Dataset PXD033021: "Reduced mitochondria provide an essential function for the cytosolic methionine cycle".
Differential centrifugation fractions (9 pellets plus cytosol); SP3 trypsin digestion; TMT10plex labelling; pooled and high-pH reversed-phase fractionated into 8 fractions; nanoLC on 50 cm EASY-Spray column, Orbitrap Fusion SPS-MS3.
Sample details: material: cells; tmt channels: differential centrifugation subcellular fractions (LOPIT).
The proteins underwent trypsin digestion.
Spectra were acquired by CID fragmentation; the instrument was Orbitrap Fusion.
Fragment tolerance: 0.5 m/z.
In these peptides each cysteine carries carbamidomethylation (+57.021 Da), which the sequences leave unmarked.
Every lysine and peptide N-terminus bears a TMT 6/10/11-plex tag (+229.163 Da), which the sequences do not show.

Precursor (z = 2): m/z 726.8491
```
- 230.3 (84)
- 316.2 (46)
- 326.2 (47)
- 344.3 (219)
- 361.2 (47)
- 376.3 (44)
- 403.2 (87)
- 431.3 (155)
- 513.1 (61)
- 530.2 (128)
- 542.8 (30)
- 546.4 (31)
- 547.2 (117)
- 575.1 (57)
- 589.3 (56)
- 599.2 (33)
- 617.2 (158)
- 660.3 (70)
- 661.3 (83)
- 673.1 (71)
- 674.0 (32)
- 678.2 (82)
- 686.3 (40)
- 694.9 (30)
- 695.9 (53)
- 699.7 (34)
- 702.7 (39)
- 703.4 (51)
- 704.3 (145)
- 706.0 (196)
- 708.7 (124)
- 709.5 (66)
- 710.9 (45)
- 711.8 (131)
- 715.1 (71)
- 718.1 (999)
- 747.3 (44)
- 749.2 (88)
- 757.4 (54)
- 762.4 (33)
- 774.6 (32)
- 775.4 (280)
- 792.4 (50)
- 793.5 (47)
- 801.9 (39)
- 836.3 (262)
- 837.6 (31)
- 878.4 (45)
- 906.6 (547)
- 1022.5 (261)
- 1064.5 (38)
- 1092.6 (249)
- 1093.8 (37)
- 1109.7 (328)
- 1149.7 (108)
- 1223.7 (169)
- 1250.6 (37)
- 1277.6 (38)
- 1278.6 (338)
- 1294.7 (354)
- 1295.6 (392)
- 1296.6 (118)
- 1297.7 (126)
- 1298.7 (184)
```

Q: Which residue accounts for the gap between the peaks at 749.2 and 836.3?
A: With a residue mass of 87.0, serine (S) matches the gap of 87.1.

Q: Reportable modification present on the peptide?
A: Nope.

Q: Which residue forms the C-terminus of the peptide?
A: Residue: arginine (R).

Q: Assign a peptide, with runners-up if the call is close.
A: NSWSAMWGER
Chance of being right: 99%
Competing matches: n/a

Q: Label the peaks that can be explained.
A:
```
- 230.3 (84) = n/a
- 316.2 (46) = a1
- 326.2 (47) = n/a
- 344.3 (219) = b1
- 361.2 (47) = y3
- 376.3 (44) = n/a
- 403.2 (87) = a2
- 431.3 (155) = b2
- 513.1 (61) = n/a
- 530.2 (128) = y4-NH3
- 542.8 (30) = n/a
- 546.4 (31) = n/a
- 547.2 (117) = y4
- 575.1 (57) = n/a
- 589.3 (56) = a3
- 599.2 (33) = b3-H2O
- 617.2 (158) = b3
- 660.3 (70) = y5-H2O
- 661.3 (83) = y5-NH3
- 673.1 (71) = n/a
- 674.0 (32) = n/a
- 678.2 (82) = y5
- 686.3 (40) = b4-H2O
- 694.9 (30) = n/a
- 695.9 (53) = n/a
- 699.7 (34) = n/a
- 702.7 (39) = n/a
- 703.4 (51) = n/a
- 704.3 (145) = b4
- 706.0 (196) = n/a
- 708.7 (124) = n/a
- 709.5 (66) = n/a
- 710.9 (45) = n/a
- 711.8 (131) = n/a
- 715.1 (71) = n/a
- 718.1 (999) = precursor-H2O 2+
- 747.3 (44) = a5
- 749.2 (88) = y6
- 757.4 (54) = b5-H2O
- 762.4 (33) = n/a
- 774.6 (32) = n/a
- 775.4 (280) = b5
- 792.4 (50) = n/a
- 793.5 (47) = n/a
- 801.9 (39) = n/a
- 836.3 (262) = y7
- 837.6 (31) = n/a
- 878.4 (45) = a6
- 906.6 (547) = b6
- 1022.5 (261) = y8
- 1064.5 (38) = a7
- 1092.6 (249) = b7
- 1093.8 (37) = n/a
- 1109.7 (328) = y9
- 1149.7 (108) = b8
- 1223.7 (169) = n/a
- 1250.6 (37) = a9
- 1277.6 (38) = n/a
- 1278.6 (338) = b9
- 1294.7 (354) = n/a
- 1295.6 (392) = n/a
- 1296.6 (118) = n/a
- 1297.7 (126) = n/a
- 1298.7 (184) = n/a
```